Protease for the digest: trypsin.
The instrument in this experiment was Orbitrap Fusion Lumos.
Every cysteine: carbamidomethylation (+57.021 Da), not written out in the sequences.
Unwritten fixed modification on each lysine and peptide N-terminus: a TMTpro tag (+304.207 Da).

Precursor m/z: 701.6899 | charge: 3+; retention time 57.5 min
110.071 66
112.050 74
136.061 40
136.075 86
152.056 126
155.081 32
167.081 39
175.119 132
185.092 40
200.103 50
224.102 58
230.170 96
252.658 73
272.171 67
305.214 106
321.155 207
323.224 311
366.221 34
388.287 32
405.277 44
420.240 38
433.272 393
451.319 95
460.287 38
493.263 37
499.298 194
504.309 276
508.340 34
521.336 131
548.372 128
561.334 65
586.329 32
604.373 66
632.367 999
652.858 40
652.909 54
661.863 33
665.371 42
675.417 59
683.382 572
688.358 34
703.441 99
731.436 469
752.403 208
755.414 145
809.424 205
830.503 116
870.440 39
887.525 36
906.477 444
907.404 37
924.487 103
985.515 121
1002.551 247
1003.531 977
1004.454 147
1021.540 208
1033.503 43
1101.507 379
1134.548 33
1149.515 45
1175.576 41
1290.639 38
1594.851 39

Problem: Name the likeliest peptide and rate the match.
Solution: QAQVVGDPPGS[+79.9663]PSPVQR
Reliability: almost certain, 99%

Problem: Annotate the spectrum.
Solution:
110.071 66 ?
112.050 74 ?
136.061 40 ?
136.075 86 ?
152.056 126 ?
155.081 32 internal PG
167.081 39 internal PS-H2O
175.119 132 y1
185.092 40 internal PS
200.103 50 internal AQ
224.102 58 ?
230.170 96 ?
252.658 73 ?
272.171 67 ?
305.214 106 cleaved tag
321.155 207 ?
323.224 311 ?
366.221 34 ?
388.287 32 ?
405.277 44 a1
420.240 38 ?
433.272 393 b1
451.319 95 ?
460.287 38 ?
493.263 37 ?
499.298 194 y4
504.309 276 b2
508.340 34 ?
521.336 131 ?
548.372 128 ?
561.334 65 ?
586.329 32 y5
604.373 66 a3
632.367 999 b3
652.858 40 ?
652.909 54 ?
661.863 33 ?
665.371 42 y6-H2O
675.417 59 ?
683.382 572 y6
688.358 34 ?
703.441 99 a4
731.436 469 b4
752.403 208 y7-H3PO4
755.414 145 ?
809.424 205 y8-H3PO4
830.503 116 b5
870.440 39 ?
887.525 36 b6
906.477 444 y9-H3PO4
907.404 37 y8
924.487 103 ?
985.515 121 ?
1002.551 247 b7
1003.531 977 y10-H3PO4
1004.454 147 y9
1021.540 208 ?
1033.503 43 ?
1101.507 379 y10
1134.548 33 ?
1149.515 45 ?
1175.576 41 y12-H3PO4
1290.639 38 ?
1594.851 39 ?

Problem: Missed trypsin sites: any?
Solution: The peptide contains none.

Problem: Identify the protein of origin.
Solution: Unconventional myosin-IXb (Myo9b, Q9QY06), residues 1208 to 1224.